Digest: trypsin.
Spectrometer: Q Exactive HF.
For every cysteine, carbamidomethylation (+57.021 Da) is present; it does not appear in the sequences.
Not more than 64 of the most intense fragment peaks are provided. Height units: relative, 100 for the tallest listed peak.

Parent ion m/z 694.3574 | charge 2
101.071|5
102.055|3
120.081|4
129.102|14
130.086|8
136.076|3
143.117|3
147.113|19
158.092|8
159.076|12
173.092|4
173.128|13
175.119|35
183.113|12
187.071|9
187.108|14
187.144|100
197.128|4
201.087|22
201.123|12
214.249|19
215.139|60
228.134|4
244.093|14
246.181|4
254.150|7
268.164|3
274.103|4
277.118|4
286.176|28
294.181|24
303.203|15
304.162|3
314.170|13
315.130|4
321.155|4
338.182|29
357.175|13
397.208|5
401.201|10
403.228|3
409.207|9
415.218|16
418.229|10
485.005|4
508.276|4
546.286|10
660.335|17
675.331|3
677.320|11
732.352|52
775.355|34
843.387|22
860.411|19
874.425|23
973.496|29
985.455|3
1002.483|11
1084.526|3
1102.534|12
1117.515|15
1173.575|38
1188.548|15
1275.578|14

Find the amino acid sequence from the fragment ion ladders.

At charge 2+, a precursor m/z of 694.3574 gives a neutral mass of 1386.700 Da.

y ladder from the C-terminus, baseline water + proton = 19.018:
y1 147.113: +128.095 = K
y2 246.181: +99.068 = V
y3 303.203: +57.022 = G
y4 418.229: +115.026 = D
y5 546.286: +128.057 = Q
y6 675.331: +129.045 = E
y7 732.352: +57.021 = G
y8 860.411: +128.059 = Q
y9 973.496: +113.085 = L/I
y10 1102.534: +129.038 = E
y11 1173.575: +71.041 = A
Delta (MH+ - last y): 214.13 = possibly L/I + T (order not shown)

Reading from the N-terminal end, the b series starts at a proton (1.007):
b2 215.139: +214.132 = possibly L/I + T (order not shown)
b3 286.176: +71.037 = A
b4 415.218: +129.042 = E

The steps fix {214.132}AELQGEQDGVK, where a mass stands for residues that they leave open. L stands for leucine or isoleucine, which have the same mass.

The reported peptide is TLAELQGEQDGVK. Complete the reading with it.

TL accounts for the 214.132 gap (calc. 214.132).
Its calculated mass is 1386.699 Da, and the precursor gives 1386.700.

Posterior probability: 0.99
Labelled peaks: 147.113: y1, 246.181: y2, 303.203: y3, 418.229: y4, 546.286: y5, 675.331: y6, 732.352: y7, 860.411: y8, 973.496: y9, 1102.534: y10, 1173.575: y11, 215.139: b2, 286.176: b3, 415.218: b4, 129.102: y1-H2O, 130.086: y1-NH3, 401.201: y4-NH3, 843.387: y8-NH3, 1084.526: y10-H2O, 197.128: b2-H2O, 268.164: b3-H2O, 397.208: b4-H2O, 187.144: a2, 159.076: int GE-CO, 173.092: int AE-CO, 187.071: int GE, 201.087: int AE, 244.093: int QD, 314.170: int LAE, 315.130: int QGE, 101.071: Q immonium, 102.055: E immonium